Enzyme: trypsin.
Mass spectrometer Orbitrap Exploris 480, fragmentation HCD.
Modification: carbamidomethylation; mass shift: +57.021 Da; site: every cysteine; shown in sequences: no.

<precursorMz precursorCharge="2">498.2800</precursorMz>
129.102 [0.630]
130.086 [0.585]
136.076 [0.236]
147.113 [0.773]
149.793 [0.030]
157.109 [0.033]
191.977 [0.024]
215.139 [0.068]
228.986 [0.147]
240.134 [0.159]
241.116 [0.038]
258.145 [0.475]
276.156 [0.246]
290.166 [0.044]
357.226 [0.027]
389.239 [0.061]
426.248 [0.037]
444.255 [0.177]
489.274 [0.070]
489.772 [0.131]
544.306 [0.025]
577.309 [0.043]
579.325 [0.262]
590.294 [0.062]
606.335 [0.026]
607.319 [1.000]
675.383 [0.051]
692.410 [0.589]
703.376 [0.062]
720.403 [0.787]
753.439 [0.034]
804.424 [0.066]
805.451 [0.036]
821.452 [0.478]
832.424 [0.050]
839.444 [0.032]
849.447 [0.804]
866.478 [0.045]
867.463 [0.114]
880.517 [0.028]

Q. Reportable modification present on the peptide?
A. None to report.

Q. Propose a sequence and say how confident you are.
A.
* RLSSYLEK	high, 99%

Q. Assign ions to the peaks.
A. 129.102 is y1-H2O, 130.086 is y1-NH3, 136.076 is imm(Y), 147.113 is y1, 258.145 is y2-H2O, 276.156 is y2, 357.226 is b3, 389.239 is y3, 426.248 is b4-H2O, 444.255 is b4, 489.274 is parent-H2O++, 489.772 is parent-NH3++, 579.325 is a5, 590.294 is b5-NH3, 607.319 is b5, 692.410 is a6, 703.376 is b6-NH3, 720.403 is b6, 821.452 is a7, 832.424 is b7-NH3, 839.444 is y7, 849.447 is b7

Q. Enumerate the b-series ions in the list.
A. b3, b4, b5, b6 and b7.

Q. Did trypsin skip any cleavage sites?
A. Yes: after R1 (1 in all).

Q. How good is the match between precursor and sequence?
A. The expected m/z is 498.2796, making the error +0.7 ppm.